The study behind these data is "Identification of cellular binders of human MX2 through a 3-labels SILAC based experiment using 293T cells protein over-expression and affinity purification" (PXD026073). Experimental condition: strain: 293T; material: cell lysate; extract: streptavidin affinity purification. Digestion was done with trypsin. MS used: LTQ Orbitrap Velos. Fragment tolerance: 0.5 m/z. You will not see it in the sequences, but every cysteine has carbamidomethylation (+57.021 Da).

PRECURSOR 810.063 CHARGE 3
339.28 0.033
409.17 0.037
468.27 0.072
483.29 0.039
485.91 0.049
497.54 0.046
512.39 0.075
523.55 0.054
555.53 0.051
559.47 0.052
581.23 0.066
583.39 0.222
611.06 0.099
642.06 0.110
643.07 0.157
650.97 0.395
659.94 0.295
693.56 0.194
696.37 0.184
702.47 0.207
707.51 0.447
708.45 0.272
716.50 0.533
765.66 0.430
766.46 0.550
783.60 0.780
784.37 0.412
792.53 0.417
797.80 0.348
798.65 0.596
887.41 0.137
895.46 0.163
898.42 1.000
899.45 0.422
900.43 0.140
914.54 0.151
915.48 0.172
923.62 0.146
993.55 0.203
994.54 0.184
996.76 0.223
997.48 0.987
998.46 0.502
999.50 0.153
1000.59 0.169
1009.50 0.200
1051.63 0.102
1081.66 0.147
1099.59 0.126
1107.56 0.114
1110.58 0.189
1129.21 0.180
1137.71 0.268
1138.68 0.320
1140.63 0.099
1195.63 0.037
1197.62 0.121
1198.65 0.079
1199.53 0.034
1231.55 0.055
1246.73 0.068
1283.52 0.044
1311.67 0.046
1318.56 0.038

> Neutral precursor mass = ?
2427.167 Da, i.e. (m/z − 1.00728) × 3.

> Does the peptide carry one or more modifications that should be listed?
Yes, the peptide is modified: a heavy SILAC label on K21.

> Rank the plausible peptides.
EQHDALEFFNSLVDSLDEALK[+8.0142]
Posterior probability: 99%
Alternatives: none found

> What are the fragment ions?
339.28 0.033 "y3"
409.17 0.037 "?"
468.27 0.072 "y4"
483.29 0.039 "?"
485.91 0.049 "b8²⁺"
497.54 0.046 "?"
512.39 0.075 "?"
523.55 0.054 "?"
555.53 0.051 "?"
559.47 0.052 "b9²⁺"
581.23 0.066 "b5"
583.39 0.222 "y5"
611.06 0.099 "?"
642.06 0.110 "?"
643.07 0.157 "?"
650.97 0.395 "b11-H2O²⁺"
659.94 0.295 "b11²⁺"
693.56 0.194 "?"
696.37 0.184 "y6"
702.47 0.207 "?"
707.51 0.447 "b12-H2O²⁺"
708.45 0.272 "?"
716.50 0.533 "b12²⁺"
765.66 0.430 "b13²⁺"
766.46 0.550 "?"
783.60 0.780 "y7"
784.37 0.412 "?"
792.53 0.417 "?"
797.80 0.348 "?"
798.65 0.596 "?"
887.41 0.137 "?"
895.46 0.163 "?"
898.42 1.000 "y8"
899.45 0.422 "y8 13C"
900.43 0.140 "?"
914.54 0.151 "b16-H2O²⁺"
915.48 0.172 "?"
923.62 0.146 "b16²⁺"
993.55 0.203 "?"
994.54 0.184 "?"
996.76 0.223 "?"
997.48 0.987 "y9"
998.46 0.502 "y9 13C"
999.50 0.153 "?"
1000.59 0.169 "?"
1009.50 0.200 "?"
1051.63 0.102 "?"
1081.66 0.147 "?"
1099.59 0.126 "?"
1107.56 0.114 "?"
1110.58 0.189 "y10"
1129.21 0.180 "?"
1137.71 0.268 "b20²⁺"
1138.68 0.320 "?"
1140.63 0.099 "?"
1195.63 0.037 "?"
1197.62 0.121 "y11"
1198.65 0.079 "y11 13C"
1199.53 0.034 "?"
1231.55 0.055 "b10"
1246.73 0.068 "?"
1283.52 0.044 "?"
1311.67 0.046 "y12"
1318.56 0.038 "b11"

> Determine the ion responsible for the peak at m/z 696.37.
The peak at m/z 696.37 is y6: the last 6 residues (LDEALK), charge 1+.

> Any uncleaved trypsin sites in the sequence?
No.

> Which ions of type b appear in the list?
b5, b8, b9, b10, b11, b12, b13, b16 and b20.

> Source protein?
Ubiquitin carboxyl-terminal hydrolase 9X (USP9X, Q93008), residues 1682 to 1702 (not unique: other genes encoding it, 1).